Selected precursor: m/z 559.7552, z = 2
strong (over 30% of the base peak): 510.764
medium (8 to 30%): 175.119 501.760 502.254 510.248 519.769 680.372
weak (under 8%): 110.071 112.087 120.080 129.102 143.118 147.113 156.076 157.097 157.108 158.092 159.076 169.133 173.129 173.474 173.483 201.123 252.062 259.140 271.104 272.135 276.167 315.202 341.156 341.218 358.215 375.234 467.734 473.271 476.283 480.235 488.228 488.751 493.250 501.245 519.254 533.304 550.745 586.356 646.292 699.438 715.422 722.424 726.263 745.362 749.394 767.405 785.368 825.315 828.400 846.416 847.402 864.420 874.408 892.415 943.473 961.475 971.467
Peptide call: RDS(+79.97)FGTVTR (0.99)
Share of listed intensity explained: 61%
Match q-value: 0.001
Protein: Glutamate dehydrogenase (K1I37_11855, A0A9E6ZUS2)
Protein's organism: Alicyclobacillus acidoterrestris
Neutral mass: 1117.496 Da
Residues whose order the peaks leave open: R1-D2
Peak labels: 112.087 [imm(R-NH3)], 120.080 [imm(F)], 157.108 [y1-H2O], 158.092 [y1-NH3], 159.076 [internal-GT], 173.129 [internal-TV-CO], 175.119 [y1], 201.123 [internal-TV], 259.140 [y2-NH3], 272.135 [b2], 276.167 [y2], 341.156 [b3-H3PO4], 375.234 [y3], 476.283 [y4], 488.228 [b4-H3PO4], 510.764 [precursor-H3PO4++], 533.304 [y5], 550.745 [precursor-H2O++], 646.292 [b6-H3PO4], 680.372 [y6], 726.263 [b6-H2O], 745.362 [b7-H3PO4], 749.394 [y7-H3PO4], 846.416 [b8-H3PO4], 864.420 [y8-H3PO4]

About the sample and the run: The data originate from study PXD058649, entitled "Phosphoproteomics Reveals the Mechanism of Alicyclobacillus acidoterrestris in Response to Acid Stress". Sample species: Alicyclobacillus acidoterrestris. The study asks how the juice-spoilage bacterium Alicyclobacillus acidoterrestris responds to acid stress at the level of protein phosphorylation. Log-phase cells were moved into medium at pH 2.0, 2.5, 3.0 or 4.0 (control) for 20 or 60 minutes and analysed by quantitative phosphoproteomics. Conditions of this sample: material: cells; medium: AAM medium. The protease used was trypsin. Acquisition: HCD on Q Exactive HF.